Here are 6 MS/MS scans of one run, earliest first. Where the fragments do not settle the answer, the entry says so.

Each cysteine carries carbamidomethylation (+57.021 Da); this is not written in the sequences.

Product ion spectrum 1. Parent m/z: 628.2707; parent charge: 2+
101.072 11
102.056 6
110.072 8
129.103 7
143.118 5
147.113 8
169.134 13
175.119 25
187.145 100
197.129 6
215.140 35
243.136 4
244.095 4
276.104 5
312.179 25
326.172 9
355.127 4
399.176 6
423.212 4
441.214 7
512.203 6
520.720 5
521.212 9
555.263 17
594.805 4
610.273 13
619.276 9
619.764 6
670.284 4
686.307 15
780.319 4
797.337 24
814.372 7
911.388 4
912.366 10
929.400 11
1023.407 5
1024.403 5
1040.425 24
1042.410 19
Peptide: no confident match

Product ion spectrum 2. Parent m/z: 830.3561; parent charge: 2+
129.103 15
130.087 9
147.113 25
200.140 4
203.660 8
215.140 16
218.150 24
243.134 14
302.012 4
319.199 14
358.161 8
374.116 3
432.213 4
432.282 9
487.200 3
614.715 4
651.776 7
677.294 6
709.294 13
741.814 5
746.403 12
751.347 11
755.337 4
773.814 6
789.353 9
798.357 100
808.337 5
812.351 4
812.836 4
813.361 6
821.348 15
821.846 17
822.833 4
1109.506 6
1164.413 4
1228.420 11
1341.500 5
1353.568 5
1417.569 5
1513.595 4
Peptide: LEDEEEM(ox)NAELTAK plus a sodium ion in place of a proton (+21.982 Da), site not determined, 90%
What each peak is:
129.10	y1-H2O
130.09	y1-NH3
147.11	y1
200.14	y2-H2O
215.14	a2
218.15	y2
243.13	b2
319.20	y3
358.16	b3
432.28	y4
487.20	b4
651.78	y11^2
677.29	y12-CH4SO^2
709.29	y12^2
741.81	y13-CH4SO^2
746.40	y7
773.81	y13^2
798.36	p-CH4SO^2
821.35	p-H2O^2
821.85	p-NH3^2
1109.51	y10-CH4SO
1228.42	b10
1341.50	b11
1417.57	y12
1513.60	b13

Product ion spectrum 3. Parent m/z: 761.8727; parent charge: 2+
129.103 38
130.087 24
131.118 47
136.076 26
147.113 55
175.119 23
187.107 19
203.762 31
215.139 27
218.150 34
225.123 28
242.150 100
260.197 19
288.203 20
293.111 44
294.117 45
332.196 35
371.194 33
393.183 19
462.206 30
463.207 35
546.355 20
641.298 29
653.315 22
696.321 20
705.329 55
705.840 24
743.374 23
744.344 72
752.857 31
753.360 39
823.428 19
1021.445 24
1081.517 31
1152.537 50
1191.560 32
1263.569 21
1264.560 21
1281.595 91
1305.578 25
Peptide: LQEAEEAVEAVNAK with a sodium ion in place of a proton (+21.982 Da); the site is not settled, 90%
What each peak is:
129.10	y1-H2O
130.09	y1-NH3
147.11	y1
218.15	y2
225.12	b2-NH3
242.15	b2
332.20	y3
371.19	b3
641.30	y12^2
653.32	y6
696.32	y13-H2O^2
705.33	y13^2
752.86	p-H2O^2
753.36	p-NH3^2
823.43	y8
1021.45	b9
1081.52	y10
1152.54	y11
1191.56	b11
1263.57	y12-H2O
1264.56	y12-NH3
1281.60	y12
1305.58	b12

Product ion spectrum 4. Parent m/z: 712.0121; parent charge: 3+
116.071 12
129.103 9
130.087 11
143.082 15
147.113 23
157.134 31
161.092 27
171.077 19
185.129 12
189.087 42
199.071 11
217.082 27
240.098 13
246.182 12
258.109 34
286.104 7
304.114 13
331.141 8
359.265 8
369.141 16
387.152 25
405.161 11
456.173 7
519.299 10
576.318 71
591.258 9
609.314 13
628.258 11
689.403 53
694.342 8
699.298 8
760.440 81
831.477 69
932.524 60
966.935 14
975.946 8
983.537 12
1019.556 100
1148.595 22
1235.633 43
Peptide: ALQEAHQQALD(-h2o)DLQAEEDK, 15%; or ALQEAHQQALDD(-h2o)LQAEEDK, 10%; or ALQE(-h2o)AHQQALDDLQAEEDK, 5%
Too few site-determining ions to place the modification firmly.
What each peak is for the first candidate:
129.10	y1-H2O
130.09	y1-NH3
147.11	y1
157.13	a2
185.13	b2
591.26	y5
966.94	y17-NH3^2

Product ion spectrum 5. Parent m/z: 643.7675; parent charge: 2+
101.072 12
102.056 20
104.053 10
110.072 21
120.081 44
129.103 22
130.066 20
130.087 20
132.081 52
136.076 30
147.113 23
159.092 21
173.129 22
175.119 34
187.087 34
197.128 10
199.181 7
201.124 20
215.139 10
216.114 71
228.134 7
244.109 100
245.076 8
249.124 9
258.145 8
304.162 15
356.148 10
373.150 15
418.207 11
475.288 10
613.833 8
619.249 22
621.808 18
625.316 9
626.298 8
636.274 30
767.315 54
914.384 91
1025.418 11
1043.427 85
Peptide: GWEFMW(diox)NER, 90%
Formula: C58H75N15O17S; Intensity explained: 61%
What each peak is:
102.06	immonium E
104.05	immonium M
120.08	immonium F
159.09	immonium W
175.12	y1
216.11	a2
244.11	b2
304.16	y2
373.15	b3
418.21	y3
619.25	y4-NH3
636.27	y4
767.32	y5
914.38	y6
1025.42	y7-H2O
1043.43	y7

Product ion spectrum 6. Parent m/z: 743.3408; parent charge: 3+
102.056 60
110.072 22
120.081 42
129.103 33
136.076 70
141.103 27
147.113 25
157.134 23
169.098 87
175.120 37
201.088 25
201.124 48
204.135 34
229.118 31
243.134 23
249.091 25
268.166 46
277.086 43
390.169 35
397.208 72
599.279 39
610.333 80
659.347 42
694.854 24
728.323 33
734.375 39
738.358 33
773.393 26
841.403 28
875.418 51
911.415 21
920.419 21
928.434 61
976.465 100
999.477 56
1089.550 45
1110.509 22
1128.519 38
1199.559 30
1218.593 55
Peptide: M(ox)ELQS(-h2o)ALEEAEASLEHEEGK, 35%; or M(ox)ELQSALE(-h2o)EAEASLEHEEGK, 25%; or M(ox)ELQSALEE(-h2o)AEASLEHEEGK, 25%
Too few site-determining ions to place the modification firmly.
What each peak is for the first candidate:
102.06	immonium E
110.07	immonium H
129.10	y1-H2O
147.11	y1
204.14	y2
249.09	a2
277.09	b2
390.17	b3
599.28	y5
728.32	y6
841.40	y7
911.42	y8-NH3
928.43	y8
976.47	y18^2
999.48	y9
1110.51	y10-H2O
1128.52	y10
1199.56	y11

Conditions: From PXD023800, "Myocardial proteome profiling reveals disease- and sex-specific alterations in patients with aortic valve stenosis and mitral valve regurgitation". Sample origin: Homo sapiens. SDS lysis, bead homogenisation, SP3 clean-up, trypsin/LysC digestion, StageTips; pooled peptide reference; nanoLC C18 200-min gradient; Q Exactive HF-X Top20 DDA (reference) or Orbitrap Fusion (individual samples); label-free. Experimental condition: run type: pooled QC; method: Q Exactive HF-X, label-free data-dependent acquisition, unfractionated. The sample was digested using trypsin. Ions fragmented via HCD.